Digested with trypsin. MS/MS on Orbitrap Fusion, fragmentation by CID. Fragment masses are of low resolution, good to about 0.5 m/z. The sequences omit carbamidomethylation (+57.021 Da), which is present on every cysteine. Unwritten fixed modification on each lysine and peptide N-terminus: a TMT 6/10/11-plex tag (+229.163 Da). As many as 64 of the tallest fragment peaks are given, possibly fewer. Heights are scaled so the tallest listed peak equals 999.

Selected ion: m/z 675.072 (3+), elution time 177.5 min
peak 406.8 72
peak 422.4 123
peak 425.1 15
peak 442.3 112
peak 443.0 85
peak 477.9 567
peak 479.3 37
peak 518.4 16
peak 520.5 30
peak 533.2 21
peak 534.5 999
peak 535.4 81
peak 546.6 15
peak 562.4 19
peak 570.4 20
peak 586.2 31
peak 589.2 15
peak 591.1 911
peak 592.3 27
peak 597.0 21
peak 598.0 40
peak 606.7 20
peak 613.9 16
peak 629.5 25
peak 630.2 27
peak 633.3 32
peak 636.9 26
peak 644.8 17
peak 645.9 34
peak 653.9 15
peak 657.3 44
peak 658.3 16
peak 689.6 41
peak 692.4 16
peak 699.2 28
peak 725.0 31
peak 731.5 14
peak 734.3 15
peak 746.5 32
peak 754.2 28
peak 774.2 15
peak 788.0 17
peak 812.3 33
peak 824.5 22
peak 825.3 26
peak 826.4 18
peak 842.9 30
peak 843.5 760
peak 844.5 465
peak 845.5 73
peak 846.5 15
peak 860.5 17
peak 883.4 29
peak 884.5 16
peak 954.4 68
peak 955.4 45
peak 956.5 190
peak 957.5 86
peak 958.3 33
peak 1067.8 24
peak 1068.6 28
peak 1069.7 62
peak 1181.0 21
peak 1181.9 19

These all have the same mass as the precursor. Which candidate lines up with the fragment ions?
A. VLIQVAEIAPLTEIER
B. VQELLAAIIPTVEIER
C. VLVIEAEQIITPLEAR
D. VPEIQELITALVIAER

Result: B, VQELLAAIIPTVEIER. Ion types: b and y; matched: 3 for A, 16 for B, 2 for C and 1 for D.

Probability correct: 0.99
Peak labels: y7++ = 422.4; b6++ = 442.3; b7++ = 477.9; b8++ = 534.5; b9++ = 591.1; y6 = 746.5; y7 = 843.5; y7 13C = 844.5; y8 = 956.5; y8 13C = 957.5; b8 = 1067.8; y9 = 1069.7